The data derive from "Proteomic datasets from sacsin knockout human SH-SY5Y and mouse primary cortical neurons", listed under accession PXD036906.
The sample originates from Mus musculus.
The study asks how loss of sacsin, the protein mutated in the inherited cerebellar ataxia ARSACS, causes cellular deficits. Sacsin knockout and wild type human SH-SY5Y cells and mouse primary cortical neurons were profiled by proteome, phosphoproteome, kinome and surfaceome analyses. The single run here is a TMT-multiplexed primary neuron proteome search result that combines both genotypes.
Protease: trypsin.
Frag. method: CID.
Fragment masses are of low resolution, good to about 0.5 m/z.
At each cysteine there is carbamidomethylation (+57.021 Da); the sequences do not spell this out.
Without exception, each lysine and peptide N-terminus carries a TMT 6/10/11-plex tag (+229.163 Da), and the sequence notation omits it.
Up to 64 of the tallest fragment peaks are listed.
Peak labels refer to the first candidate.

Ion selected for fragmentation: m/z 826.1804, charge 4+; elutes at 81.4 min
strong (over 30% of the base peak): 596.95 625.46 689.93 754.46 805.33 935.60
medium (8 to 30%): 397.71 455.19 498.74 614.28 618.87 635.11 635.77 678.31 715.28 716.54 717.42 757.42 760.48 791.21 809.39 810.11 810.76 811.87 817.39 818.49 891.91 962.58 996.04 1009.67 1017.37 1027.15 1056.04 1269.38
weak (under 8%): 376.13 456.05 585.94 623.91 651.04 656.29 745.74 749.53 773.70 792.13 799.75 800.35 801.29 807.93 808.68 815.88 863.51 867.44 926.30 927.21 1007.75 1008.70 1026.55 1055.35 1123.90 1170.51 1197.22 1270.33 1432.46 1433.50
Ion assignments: {"376.13": "y(1)", "397.71": "y(5)++", "455.19": "y(6)++", "498.74": "y(7)++", "596.95": "y(9)++", "614.28": "b(4)", "625.46": "y(10)++", "678.31": "y(16)+++", "689.93": "y(11)++", "715.28": "b(5)", "754.46": "y(12)++", "760.48": "b(13)++", "809.39": "y(13)-H2O++", "891.91": "y(14)++", "926.30": "y(15)-H2O++", "935.60": "y(15)++", "962.58": "b(16)++", "1017.37": "y(16)++", "1027.15": "b(17)++", "1123.90": "y(18)++", "1170.51": "b(10)", "1197.22": "b(21)++", "1269.38": "b(11)", "1270.33": "b(11) isotope", "1432.46": "b(12)", "1433.50": "b(12) isotope"}
Best match: LGTITPDGADVYSFQEEGPVSDPHLAK
Probability: 99%
Modified residues: only the fixed ones
Elemental formula: C142[13C]8H231N33[15N]2O48
Mass error: +0.2 ppm
Bond coverage: 15 of 26
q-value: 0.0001
From protein: Ubiquitin carboxyl-terminal hydrolase 13 (Usp13, Q5BKP2)
Observed mass: 3300.692 Da
Order not fixed by the main ion series: L1-I4, P6-A9, F14-Q15, P19-V20, P23-A26